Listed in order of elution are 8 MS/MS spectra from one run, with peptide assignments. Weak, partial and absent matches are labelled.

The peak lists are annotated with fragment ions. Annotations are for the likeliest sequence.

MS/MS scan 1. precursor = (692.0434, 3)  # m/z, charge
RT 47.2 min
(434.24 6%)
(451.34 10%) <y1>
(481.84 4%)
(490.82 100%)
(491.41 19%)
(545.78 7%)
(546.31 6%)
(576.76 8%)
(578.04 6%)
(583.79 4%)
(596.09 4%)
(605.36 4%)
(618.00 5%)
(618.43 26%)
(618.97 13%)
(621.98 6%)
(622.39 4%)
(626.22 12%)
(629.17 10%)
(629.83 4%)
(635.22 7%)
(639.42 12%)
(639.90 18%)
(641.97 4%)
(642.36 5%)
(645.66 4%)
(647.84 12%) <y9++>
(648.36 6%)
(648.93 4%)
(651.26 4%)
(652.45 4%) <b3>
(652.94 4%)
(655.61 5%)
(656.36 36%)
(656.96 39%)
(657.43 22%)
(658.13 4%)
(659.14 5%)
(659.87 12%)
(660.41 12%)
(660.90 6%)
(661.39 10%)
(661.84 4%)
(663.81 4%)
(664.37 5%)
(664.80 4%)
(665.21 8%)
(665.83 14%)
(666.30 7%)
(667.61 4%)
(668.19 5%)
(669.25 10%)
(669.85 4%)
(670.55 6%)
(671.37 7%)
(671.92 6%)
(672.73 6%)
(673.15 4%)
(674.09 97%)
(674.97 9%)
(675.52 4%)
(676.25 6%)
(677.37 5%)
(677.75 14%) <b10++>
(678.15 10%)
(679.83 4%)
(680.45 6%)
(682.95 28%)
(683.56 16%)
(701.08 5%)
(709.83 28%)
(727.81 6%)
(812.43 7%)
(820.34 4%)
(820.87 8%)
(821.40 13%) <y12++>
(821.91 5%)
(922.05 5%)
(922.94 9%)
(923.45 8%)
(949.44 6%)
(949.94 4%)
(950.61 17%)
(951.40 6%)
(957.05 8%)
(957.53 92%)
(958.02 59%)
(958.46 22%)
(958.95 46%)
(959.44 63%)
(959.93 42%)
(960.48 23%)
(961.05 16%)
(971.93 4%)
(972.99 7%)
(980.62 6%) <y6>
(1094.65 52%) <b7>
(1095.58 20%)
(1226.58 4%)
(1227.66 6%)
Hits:
- (tmtpro)-EAFQQADGTTNRK(tmtpro) (prob. 60%)

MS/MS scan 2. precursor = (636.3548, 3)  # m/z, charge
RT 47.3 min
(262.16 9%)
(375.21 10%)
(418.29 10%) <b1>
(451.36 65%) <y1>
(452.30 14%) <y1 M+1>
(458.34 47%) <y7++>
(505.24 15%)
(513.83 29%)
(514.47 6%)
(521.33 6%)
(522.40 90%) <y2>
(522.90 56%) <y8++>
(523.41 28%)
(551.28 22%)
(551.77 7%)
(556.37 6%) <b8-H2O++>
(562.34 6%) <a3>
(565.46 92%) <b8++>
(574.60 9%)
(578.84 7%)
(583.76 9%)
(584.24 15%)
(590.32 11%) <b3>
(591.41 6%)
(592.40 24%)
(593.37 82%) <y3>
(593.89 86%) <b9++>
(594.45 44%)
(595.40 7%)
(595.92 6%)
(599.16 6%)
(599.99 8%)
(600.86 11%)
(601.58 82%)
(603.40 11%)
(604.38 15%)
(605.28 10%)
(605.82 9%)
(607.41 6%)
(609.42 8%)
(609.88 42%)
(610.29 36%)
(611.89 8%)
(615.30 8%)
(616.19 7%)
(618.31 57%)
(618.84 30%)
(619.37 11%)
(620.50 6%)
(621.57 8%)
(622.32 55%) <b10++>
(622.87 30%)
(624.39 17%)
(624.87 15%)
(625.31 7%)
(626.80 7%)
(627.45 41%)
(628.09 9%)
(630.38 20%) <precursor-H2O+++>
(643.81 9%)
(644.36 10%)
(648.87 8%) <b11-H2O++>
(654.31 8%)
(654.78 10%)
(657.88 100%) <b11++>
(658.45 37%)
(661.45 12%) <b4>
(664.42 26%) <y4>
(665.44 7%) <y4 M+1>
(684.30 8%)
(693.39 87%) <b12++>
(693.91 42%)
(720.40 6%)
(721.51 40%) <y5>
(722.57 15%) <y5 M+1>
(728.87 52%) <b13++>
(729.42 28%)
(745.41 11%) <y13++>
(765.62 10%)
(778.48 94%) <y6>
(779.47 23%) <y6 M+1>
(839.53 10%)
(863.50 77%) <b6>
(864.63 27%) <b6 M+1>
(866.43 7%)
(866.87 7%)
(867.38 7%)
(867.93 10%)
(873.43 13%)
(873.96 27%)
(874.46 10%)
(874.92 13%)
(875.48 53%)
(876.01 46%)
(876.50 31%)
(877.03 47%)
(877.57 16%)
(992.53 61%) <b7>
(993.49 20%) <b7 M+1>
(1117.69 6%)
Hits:
- (tmtpro)-LTAASDEHGGAAAK(tmtpro) (prob. 99%)

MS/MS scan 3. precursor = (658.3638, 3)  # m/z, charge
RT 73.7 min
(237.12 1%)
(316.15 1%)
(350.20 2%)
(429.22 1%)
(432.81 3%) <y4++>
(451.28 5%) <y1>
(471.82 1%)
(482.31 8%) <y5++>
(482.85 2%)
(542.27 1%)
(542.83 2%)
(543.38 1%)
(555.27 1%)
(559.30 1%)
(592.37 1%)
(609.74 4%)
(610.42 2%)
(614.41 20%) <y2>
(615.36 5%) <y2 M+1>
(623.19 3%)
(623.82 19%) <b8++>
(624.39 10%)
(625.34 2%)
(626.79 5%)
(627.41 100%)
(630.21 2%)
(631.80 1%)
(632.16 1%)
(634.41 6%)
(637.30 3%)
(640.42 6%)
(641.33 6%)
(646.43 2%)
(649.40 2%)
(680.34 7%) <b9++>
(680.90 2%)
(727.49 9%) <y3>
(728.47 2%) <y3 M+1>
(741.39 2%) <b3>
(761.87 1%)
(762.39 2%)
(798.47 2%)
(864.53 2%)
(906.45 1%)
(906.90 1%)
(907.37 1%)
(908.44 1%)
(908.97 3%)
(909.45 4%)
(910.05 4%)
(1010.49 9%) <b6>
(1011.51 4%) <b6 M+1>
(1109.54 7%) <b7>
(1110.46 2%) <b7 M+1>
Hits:
- (tmtpro)-SWYGPDVHIYK(tmtpro) (prob. 99%)

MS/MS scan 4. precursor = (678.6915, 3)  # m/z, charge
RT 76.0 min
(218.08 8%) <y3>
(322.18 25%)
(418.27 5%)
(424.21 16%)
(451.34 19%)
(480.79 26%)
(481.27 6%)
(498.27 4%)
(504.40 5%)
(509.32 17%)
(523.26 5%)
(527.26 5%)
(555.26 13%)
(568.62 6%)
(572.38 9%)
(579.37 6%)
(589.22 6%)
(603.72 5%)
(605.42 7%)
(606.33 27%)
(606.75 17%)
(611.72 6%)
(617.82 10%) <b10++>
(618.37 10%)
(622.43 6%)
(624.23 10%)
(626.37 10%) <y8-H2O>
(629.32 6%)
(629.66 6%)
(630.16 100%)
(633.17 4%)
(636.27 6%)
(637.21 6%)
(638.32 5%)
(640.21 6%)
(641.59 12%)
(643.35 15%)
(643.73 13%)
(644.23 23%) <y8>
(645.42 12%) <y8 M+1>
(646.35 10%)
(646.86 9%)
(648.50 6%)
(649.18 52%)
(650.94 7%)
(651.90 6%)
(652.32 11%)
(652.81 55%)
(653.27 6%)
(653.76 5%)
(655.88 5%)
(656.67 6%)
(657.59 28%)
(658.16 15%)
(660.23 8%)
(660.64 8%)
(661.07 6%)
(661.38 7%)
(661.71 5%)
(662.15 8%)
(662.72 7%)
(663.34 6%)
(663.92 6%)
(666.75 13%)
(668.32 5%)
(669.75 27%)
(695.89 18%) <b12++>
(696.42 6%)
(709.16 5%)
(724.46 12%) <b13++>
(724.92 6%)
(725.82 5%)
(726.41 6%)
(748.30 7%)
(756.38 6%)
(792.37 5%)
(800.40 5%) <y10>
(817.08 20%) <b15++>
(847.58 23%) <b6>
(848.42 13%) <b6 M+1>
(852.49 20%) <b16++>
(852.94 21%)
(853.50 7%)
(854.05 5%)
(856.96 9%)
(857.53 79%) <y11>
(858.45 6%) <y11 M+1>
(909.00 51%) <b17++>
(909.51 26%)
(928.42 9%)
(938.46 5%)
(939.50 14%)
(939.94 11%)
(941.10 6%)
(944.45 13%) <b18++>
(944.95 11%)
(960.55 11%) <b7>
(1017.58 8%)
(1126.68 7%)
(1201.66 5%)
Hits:
- (tmtpro)-GDTVAVIGC(cam)GGVGNAAIAGA (prob. 90%)

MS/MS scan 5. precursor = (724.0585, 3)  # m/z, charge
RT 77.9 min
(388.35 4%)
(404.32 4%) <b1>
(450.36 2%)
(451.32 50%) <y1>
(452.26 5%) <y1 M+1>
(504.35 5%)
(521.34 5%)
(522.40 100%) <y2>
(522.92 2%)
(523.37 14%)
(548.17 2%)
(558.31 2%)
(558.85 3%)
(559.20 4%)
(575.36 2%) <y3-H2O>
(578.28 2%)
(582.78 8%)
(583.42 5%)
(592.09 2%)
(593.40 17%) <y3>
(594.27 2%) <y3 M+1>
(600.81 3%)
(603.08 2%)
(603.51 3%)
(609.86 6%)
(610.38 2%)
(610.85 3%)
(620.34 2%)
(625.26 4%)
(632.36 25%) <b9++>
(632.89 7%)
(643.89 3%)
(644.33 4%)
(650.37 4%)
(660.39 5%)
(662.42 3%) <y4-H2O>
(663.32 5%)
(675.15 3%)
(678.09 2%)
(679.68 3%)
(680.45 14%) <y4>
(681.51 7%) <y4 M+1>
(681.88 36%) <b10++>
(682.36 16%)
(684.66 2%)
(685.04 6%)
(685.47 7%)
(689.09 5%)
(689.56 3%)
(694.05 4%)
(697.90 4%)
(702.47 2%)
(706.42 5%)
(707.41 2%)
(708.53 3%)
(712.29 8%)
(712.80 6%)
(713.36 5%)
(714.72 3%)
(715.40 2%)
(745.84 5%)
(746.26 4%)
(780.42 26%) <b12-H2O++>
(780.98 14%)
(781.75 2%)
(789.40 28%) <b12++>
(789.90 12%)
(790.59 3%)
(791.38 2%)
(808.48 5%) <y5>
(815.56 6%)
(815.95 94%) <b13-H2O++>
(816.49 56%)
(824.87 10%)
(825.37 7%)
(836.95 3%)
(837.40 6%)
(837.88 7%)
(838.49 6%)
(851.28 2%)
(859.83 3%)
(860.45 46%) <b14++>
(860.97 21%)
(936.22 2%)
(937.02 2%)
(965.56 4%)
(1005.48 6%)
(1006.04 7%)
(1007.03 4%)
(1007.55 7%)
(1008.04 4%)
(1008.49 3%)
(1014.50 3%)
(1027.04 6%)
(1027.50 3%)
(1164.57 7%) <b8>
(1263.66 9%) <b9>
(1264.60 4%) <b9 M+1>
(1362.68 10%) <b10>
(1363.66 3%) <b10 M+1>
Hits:
- (tmtpro)-VTGGDWDEVVQSAAK(tmtpro) (prob. 99%)

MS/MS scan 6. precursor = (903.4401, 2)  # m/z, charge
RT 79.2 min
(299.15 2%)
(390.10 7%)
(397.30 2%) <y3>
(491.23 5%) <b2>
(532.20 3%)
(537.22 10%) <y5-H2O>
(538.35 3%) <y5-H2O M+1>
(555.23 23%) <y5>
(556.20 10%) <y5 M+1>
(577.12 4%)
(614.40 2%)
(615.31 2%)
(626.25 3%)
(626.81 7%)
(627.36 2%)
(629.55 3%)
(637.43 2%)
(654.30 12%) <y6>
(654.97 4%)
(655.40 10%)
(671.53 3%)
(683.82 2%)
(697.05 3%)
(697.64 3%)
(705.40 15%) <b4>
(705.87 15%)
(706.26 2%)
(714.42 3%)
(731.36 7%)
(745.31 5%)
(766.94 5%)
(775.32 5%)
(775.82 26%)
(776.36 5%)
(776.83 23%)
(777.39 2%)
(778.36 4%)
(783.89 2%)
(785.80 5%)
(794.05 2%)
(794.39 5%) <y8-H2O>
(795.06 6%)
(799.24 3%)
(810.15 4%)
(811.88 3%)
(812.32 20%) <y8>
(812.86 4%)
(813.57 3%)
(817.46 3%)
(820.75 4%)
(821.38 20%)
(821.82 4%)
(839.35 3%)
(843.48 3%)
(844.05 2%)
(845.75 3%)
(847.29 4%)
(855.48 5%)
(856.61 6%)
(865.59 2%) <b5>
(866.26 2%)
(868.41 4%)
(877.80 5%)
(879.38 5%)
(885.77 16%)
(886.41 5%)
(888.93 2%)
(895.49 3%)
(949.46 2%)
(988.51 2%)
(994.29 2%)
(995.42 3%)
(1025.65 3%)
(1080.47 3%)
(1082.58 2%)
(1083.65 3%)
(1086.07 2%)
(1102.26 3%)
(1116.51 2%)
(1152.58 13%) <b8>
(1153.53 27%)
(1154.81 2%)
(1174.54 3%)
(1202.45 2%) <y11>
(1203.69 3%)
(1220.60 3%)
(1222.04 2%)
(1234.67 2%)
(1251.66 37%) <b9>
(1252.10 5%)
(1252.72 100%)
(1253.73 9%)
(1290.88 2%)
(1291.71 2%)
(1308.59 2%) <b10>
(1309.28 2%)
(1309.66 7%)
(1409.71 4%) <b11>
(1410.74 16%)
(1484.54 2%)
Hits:
- (tmtpro)-SVLTC(cam)ESAVGTC(cam)AF (prob. 99%)

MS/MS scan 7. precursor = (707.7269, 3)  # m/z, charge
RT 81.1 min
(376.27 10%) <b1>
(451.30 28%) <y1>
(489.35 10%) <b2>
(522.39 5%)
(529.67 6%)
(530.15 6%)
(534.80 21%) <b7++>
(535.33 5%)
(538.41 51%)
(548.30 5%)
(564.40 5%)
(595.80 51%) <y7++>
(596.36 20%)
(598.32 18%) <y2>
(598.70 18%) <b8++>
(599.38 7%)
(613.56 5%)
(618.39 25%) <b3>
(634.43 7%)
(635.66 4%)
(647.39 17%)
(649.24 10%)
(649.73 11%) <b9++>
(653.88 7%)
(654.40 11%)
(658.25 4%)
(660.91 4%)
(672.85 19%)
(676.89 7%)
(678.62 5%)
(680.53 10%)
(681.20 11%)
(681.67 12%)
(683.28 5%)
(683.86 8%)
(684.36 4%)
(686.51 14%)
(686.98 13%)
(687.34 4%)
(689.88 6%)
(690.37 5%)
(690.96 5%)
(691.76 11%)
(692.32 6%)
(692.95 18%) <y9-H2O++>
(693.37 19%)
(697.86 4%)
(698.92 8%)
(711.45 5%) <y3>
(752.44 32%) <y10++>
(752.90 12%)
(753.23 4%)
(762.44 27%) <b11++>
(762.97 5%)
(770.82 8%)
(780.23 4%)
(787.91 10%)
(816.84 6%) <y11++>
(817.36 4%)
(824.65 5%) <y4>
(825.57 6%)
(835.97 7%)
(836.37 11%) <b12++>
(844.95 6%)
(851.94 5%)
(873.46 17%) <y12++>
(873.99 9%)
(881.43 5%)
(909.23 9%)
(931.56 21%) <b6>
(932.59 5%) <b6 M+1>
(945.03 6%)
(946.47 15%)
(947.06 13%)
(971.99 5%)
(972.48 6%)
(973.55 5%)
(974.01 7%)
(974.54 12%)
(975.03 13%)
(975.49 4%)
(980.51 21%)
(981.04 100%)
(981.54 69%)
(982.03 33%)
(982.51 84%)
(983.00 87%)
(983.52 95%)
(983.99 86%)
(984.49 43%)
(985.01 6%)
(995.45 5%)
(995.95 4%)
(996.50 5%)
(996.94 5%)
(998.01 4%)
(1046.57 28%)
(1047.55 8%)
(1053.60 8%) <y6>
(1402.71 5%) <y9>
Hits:
- (tmtpro)-AIETPDDQTIIFK(tmtpro) plus a sodium ion in place of a proton (+21.982 Da), site not determined (prob. 40%)

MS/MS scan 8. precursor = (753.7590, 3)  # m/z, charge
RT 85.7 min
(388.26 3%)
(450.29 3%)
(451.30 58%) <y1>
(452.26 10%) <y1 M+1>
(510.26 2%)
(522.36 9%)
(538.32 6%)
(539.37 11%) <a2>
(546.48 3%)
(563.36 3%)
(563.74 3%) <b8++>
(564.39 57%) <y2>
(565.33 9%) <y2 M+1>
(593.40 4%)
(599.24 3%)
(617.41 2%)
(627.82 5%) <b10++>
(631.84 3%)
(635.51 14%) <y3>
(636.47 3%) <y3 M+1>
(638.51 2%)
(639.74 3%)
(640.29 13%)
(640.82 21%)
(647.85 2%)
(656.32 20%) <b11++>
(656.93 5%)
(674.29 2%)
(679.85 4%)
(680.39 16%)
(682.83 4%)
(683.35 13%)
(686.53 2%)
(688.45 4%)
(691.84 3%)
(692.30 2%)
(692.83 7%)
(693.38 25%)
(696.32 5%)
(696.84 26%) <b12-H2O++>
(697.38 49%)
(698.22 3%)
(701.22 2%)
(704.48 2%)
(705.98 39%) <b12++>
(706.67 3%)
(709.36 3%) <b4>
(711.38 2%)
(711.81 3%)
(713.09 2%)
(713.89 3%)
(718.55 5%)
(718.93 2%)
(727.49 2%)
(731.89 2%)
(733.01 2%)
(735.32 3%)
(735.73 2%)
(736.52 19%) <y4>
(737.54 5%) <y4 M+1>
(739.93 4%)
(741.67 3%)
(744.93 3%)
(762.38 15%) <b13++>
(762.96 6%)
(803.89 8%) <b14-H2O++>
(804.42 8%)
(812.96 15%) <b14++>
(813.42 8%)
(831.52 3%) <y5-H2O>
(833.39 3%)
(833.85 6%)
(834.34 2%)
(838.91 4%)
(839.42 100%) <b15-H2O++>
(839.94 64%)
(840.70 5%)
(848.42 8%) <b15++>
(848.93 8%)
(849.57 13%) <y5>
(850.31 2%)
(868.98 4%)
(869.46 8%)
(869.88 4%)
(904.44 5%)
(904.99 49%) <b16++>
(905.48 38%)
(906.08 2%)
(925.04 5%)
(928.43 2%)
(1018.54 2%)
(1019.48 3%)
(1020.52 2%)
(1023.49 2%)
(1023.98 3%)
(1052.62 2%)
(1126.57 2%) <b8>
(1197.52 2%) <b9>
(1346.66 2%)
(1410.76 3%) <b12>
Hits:
- (tmtpro)-VYAANDGMAGGVITALK(tmtpro) (prob. 99%)

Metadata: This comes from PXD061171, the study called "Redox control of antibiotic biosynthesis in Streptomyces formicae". In terms of species, the sample is from Streptomyces formicae. The proteins were cleaved with trypsin. Run on Orbitrap Eclipse, fragmented with CID. Fragment m/z values are accurate only to about 0.5.